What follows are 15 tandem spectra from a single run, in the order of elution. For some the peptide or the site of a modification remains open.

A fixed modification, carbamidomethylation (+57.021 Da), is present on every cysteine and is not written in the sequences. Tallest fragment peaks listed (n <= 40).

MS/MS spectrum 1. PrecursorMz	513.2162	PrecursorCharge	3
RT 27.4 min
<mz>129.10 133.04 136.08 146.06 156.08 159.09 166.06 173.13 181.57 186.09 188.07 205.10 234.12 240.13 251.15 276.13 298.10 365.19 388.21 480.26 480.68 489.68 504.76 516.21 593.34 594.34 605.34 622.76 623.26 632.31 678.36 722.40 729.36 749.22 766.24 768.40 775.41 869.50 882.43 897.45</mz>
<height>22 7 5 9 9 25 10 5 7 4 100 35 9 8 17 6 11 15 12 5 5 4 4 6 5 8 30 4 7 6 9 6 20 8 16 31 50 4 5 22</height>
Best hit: HCGSCM[Oxidation]KTVAGGAW
Reliability: 0.90
Modified residues: oxidation on M6 | Backbone bonds with an ion: 5 of 13 | Observed mass: 1536.627 Da
Labelled peaks: 205.10 y1 | 159.09 W immonium | 298.10 b2 | 749.22 b6 | 133.04 C(cam) immonium | 276.13 y2 | 480.68 b8-H2O++ | 489.68 b8++

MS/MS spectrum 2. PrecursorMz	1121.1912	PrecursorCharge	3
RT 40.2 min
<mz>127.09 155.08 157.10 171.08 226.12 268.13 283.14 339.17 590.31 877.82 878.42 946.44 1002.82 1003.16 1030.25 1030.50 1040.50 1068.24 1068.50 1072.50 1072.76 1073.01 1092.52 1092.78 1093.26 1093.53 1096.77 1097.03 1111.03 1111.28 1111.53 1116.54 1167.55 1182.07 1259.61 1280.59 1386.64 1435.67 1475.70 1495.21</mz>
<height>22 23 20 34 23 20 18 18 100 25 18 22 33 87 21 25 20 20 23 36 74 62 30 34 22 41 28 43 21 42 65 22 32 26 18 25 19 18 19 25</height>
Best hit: no confident match
Observed mass: 3360.552 Da

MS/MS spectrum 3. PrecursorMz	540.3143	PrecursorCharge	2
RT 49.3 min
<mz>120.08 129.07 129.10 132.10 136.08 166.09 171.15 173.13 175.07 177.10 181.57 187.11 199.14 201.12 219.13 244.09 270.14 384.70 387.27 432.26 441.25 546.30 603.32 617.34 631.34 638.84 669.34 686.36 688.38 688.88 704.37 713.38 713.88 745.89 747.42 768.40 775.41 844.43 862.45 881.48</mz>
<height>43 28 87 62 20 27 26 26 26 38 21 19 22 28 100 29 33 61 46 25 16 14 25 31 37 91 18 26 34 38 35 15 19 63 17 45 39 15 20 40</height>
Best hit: VVLHEDVRL
Reliability: 0.95
Modified residues: none | Backbone bonds with an ion: 5 of 8 | Observed mass: 1078.614 Da
Labelled peaks: 132.10 y1 | 384.70 y6++ | 387.27 y3 | 768.40 y6 | 881.48 y7 | 631.34 y5 | 171.15 a2 | 199.14 b2 | 441.25 y7++
Probable co-eluting peptide: GFKVNASASSL (2+), giving 219.13 y2 | 432.26 b4 | 546.30 b5 | 617.34 b6 | 704.37 b7 | 775.41 b8 | 862.45 b9

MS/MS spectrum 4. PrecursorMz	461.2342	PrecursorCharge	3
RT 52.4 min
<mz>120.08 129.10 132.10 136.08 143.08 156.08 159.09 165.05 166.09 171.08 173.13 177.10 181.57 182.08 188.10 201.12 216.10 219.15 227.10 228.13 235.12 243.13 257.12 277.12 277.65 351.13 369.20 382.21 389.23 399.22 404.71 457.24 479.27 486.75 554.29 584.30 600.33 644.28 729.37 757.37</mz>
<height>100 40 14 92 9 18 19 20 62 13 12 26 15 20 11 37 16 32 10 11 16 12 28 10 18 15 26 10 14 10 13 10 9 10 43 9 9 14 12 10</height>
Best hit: NTPPHIKPEWY
Reliability: 0.70
Observed mass: 1380.681 Da
Labelled peaks: 136.08 Y immonium | 182.08 y1 | 159.09 W immonium | 216.10 b2 | 188.10 a2 | 486.75 y7++

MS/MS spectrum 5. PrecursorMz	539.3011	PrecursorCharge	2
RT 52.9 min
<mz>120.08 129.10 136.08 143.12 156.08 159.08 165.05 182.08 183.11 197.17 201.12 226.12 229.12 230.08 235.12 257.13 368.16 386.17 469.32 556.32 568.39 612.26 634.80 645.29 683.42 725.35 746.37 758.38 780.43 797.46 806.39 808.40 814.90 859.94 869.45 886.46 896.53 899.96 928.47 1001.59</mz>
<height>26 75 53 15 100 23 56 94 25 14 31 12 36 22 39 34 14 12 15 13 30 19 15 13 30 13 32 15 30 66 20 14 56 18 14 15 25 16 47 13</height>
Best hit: KVQLVDNVY
Reliability: 0.95
Modified residues: none | Backbone bonds with an ion: 5 of 8 | Observed mass: 1076.588 Da
Labelled peaks: 182.08 y1 | 797.46 b7 | 136.08 Y immonium | 683.42 b6 | 780.43 b7-NH3 | 568.39 b5 | 896.53 b8 | 469.32 b4

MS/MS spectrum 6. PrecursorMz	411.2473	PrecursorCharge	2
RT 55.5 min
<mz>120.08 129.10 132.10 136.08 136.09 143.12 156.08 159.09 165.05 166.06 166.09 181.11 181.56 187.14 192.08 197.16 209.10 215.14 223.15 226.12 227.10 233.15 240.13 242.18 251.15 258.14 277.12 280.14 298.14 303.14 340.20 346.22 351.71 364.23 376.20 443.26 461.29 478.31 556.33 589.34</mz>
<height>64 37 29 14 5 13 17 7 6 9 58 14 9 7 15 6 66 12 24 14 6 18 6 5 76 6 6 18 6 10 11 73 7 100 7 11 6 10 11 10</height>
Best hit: HLIPQTL
Reliability: 0.90
Modified residues: none | Backbone bonds with an ion: 5 of 6 | Observed mass: 820.480 Da
Labelled peaks: 364.23 b3 | 251.15 b2 | 346.22 b3-H2O | 132.10 y1 | 223.15 a2 | 233.15 y2 | 226.12 int PQ | 215.14 y2-H2O | 589.34 b5 | 461.29 b4

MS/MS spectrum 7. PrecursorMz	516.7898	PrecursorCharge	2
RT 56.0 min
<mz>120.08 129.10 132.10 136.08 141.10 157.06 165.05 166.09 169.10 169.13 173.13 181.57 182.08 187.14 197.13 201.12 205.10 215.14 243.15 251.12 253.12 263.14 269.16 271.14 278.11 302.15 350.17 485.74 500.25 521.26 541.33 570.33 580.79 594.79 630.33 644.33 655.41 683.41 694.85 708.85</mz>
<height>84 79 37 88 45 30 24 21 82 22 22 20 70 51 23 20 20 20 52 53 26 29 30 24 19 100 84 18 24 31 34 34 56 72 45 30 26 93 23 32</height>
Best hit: AAKLEGIPAY
Reliability: 0.90
Modified residues: none | Backbone bonds with an ion: 4 of 9 | Observed mass: 1031.565 Da
Labelled peaks: 683.41 b7 | 136.08 Y immonium | 350.17 y3 | 182.08 y1 | 570.33 b6 | 655.41 a7 | 253.12 y2

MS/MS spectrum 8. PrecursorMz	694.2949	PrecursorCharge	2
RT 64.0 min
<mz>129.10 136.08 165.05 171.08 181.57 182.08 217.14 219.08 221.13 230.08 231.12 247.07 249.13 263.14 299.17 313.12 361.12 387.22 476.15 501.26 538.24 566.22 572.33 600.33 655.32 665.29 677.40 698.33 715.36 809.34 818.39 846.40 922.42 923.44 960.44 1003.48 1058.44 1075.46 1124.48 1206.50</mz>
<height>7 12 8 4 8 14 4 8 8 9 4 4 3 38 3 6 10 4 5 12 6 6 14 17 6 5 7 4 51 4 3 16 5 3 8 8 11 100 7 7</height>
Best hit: RMVNVDMNDMY
Reliability: 0.99
Modified residues: none | Backbone bonds with an ion: 8 of 10 | Observed mass: 1386.575 Da
Labelled peaks: 1075.46 b9 | 715.36 b6 | 600.33 b5 | 846.40 b7 | 572.33 a5 | 182.08 y1 | 136.08 Y immonium | 501.26 b4 | 1058.44 b9-NH3 | 361.12 int DMN | 230.08 int ND | 219.08 int DM-CO | 960.44 b8 | 1206.50 b10 | 538.24 b9++ | 313.12 y2 | 476.15 int DMND | 698.33 b6-NH3 | 387.22 b3 | 247.07 int DM | 231.12 int MV
Probable co-eluting peptide: SPEHDVSGISDPF (2+), giving 263.14 y2 | 566.22 b5 | 665.29 b6 | 809.34 b8 | 922.42 b9 | 1124.48 b11

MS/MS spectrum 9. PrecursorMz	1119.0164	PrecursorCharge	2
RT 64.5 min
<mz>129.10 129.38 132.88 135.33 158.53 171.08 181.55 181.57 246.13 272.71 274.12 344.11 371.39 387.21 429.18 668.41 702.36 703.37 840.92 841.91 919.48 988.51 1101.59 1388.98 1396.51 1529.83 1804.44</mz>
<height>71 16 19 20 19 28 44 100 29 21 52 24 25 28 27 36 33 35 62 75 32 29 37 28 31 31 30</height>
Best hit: unknown
Observed mass: 2236.018 Da

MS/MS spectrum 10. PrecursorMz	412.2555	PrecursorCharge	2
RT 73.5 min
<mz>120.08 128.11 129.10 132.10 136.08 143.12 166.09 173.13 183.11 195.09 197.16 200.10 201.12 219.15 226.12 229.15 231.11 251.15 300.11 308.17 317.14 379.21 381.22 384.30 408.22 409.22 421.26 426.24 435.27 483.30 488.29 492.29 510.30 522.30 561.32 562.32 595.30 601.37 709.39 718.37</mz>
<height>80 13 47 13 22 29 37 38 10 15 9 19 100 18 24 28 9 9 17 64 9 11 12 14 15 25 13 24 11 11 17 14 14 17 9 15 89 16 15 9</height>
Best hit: GHLALLVT
Reliability: 0.45
Observed mass: 822.496 Da
Labelled peaks: 201.12 y2-H2O | 308.17 b3 | 195.09 b2 | 492.29 b5 | 435.27 int HLAL | 379.21 b4

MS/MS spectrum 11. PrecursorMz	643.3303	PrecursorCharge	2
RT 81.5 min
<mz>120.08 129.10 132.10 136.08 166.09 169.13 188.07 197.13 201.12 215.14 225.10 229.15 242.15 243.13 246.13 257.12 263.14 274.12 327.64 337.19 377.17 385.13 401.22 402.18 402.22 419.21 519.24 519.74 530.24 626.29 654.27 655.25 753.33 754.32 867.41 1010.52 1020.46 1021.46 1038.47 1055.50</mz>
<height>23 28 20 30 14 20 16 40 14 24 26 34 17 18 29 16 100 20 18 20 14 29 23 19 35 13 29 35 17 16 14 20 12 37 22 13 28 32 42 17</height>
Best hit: QSGDFHVINGVL
Reliability: 0.45
Observed mass: 1284.646 Da
Labelled peaks: 1038.47 b10-NH3 | 754.32 b7-NH3 | 519.74 b10-NH3++ | 519.24 b10-H2O++ | 120.08 F immonium | 867.41 b8-NH3 | 655.25 b6-NH3 | 132.10 y1 | 327.64 b6-H2O++ | 1055.50 b10 | 654.27 b6-H2O | 377.17 b7-H2O++ | 753.33 b7-H2O

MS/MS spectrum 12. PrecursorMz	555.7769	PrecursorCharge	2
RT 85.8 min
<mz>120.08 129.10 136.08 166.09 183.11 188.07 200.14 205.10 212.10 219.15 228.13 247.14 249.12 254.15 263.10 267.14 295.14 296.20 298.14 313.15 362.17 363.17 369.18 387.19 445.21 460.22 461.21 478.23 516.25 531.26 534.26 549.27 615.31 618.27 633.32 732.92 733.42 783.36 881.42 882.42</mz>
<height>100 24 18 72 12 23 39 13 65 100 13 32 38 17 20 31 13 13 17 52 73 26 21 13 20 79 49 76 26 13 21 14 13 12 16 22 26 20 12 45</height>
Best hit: VFDVTAPNTF
Reliability: 0.95
Modified residues: none | Backbone bonds with an ion: 6 of 9 | Observed mass: 1109.539 Da
Labelled peaks: 219.15 a2 | 120.08 F immonium | 460.22 y4-H2O | 478.23 y4 | 362.17 b3 | 166.09 y1 | 212.10 int PN | 313.15 int PNT | 461.21 y4-NH3 | 249.12 y2-H2O | 247.14 b2 | 267.14 y2 | 363.17 y3-H2O | 263.10 int FD | 633.32 b6 | 549.27 y5 | 531.26 y5-H2O | 615.31 b6-H2O | 387.19 int DVTA | 295.14 int PNT-H2O

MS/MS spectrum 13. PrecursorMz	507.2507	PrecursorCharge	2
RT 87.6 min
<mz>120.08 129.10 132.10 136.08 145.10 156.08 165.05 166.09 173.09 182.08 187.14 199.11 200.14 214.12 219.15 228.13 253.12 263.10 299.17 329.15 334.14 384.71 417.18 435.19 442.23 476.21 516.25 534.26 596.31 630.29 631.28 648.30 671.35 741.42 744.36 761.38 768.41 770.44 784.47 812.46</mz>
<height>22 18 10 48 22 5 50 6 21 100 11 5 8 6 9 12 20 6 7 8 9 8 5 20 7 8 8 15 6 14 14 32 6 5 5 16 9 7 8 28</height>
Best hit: TAFDVNLAY
Reliability: 0.95
Modified residues: none | Backbone bonds with an ion: 6 of 8 | Observed mass: 1012.487 Da
Labelled peaks: 182.08 y1 | 136.08 Y immonium | 648.30 b6 | 145.10 a2 | 120.08 F immonium | 173.09 b2 | 435.19 b4 | 253.12 y2 | 761.38 b7 | 534.26 b5 | 631.28 b6-NH3 | 630.29 b6-H2O | 228.13 int NL | 334.14 int AFD | 476.21 int FDVN | 329.15 int DVN | 516.25 b5-H2O | 200.14 int NL-CO | 299.17 int NLA | 442.23 int DVNL | 263.10 int FD | 214.12 int VN | 744.36 b7-NH3 | 417.18 b4-H2O

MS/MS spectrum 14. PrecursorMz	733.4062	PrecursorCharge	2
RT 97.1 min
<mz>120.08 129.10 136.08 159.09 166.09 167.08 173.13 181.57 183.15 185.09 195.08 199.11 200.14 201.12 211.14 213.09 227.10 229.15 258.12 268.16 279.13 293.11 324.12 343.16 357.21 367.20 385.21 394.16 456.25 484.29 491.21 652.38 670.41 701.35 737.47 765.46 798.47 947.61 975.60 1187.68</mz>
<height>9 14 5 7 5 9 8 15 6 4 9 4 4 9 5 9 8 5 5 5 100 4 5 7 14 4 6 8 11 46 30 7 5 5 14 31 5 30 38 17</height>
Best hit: RVLDPAIPIPDPY
Reliability: 0.99
Modified residues: none | Backbone bonds with an ion: 6 of 12 | Observed mass: 1464.798 Da
Labelled peaks: 279.13 y2 | 484.29 b4 | 975.60 b9 | 765.46 b7 | 491.21 y4 | 947.61 a9 | 1187.68 b11 | 737.47 a7 | 213.09 int DP | 394.16 y3 | 652.38 b6 | 183.15 int IP-CO | 701.35 y6 | 136.08 Y immonium | 211.14 int IP | 185.09 int DP-CO

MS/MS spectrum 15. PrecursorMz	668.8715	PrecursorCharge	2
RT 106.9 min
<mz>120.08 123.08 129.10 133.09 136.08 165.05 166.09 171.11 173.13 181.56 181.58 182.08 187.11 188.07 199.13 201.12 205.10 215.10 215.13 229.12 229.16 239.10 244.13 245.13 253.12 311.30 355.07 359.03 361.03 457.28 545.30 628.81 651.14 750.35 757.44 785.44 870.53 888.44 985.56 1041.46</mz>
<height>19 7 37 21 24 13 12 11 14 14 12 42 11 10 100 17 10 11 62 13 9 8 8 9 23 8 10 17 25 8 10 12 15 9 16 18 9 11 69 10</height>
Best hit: SLTKDVLLDVAY
Reliability: 0.99
Modified residues: none | Backbone bonds with an ion: 7 of 11 | Observed mass: 1335.728 Da
Labelled peaks: 985.56 b9 | 182.08 y1 | 136.08 Y immonium | 253.12 y2 | 201.12 b2 | 757.44 b7 | 173.13 a2 | 545.30 b5 | 870.53 b8

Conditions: The sample was prepared from Homo sapiens. Proteins were proteolysed with chymotrypsin. How were the spectra acquired? On Orbitrap Eclipse, using HCD.